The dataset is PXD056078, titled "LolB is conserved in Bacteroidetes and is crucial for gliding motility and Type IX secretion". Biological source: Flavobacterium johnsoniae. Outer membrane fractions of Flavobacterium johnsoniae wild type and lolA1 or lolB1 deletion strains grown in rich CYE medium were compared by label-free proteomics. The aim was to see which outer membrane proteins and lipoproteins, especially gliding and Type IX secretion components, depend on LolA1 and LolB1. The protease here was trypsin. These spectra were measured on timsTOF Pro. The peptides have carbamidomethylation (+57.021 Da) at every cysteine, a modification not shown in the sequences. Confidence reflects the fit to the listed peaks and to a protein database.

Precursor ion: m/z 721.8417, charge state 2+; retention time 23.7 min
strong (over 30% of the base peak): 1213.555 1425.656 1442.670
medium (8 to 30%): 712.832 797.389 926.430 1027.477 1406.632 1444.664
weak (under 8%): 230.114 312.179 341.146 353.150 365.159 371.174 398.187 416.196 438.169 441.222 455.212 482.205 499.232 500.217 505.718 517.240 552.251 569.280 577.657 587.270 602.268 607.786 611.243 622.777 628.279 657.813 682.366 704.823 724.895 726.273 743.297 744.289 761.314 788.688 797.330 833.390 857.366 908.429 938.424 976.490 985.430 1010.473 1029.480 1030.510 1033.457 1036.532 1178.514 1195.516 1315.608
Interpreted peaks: {"y2 +HR": 312.179, "y3 +E": 441.222, "y4 +Q": 569.280, "y5 +L": 682.366, "y6 +D": 797.389, "y7 +E": 926.430, "y8 +T": 1027.477, "y9 +W": 1213.555, "y10 2+ +T": 657.813, "b2 +QT": 230.114, "b3 +W": 416.196, "b4 +T": 517.240, "b6 +ED": 761.314, "y4-NH3": 552.251, "y7-H2O": 908.429, "y7-NH3 2+": 455.212, "y8-NH3": 1010.473, "b3-H2O": 398.187, "b4-H2O": 499.232, "b4-NH3": 500.217, "b5-H2O": 628.279, "b6-H2O": 743.297, "b6-NH3": 744.289, "b7-NH3": 857.366, "b8-NH3": 985.430, "precursor-H2O 2+": 712.832, "precursor": 1442.670}
Interpretation: QTWTEDLQEHR
Estimated probability: 99%
Other contenders: none
Mods: none | Error: +7.1 ppm | Share of listed intensity explained: 55% | Cleavages seen: 9 of 10 | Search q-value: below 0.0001 | Protein match: Ferrichrome-iron receptor (BKM63_15575, A0A1J7CN82) | Measured neutral mass: 1441.669 Da | Order taken from the database: H10-R11